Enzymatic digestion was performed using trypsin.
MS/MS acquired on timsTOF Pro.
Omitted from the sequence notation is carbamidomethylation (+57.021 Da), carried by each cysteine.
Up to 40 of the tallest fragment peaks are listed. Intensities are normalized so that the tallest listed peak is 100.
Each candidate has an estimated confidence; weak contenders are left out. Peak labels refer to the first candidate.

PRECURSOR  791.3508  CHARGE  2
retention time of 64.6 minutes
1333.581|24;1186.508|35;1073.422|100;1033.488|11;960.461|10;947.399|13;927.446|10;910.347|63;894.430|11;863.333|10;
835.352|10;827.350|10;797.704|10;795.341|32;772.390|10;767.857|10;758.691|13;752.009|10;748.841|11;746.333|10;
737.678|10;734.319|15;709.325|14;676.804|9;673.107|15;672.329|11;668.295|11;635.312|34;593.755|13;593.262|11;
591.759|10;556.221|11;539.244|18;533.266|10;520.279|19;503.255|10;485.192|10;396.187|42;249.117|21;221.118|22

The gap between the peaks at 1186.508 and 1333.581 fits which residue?
Observed difference: 147.073. Matching residue: phenylalanine (F). Residue mass: 147.068.

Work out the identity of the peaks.
- 520.279: y4
- 635.312: y5
- 795.341: y6
- 910.347: y7
- 1073.422: y8
- 1186.508: y9
- 593.755: y9++
- 1333.581: y10
- 249.117: b2
- 396.187: b3
- 672.329: b5
- 947.399: b7
- 503.255: y4-NH3
- 539.244: FIYD internal

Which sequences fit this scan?
TFFIYDCDPFTR, 0.99

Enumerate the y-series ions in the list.
y4, y5, y6, y7, y8, y9 and y10.

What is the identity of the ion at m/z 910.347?
mz=910.347; ion=y7; description=the last 7 residues (DCDPFTR), charge 1+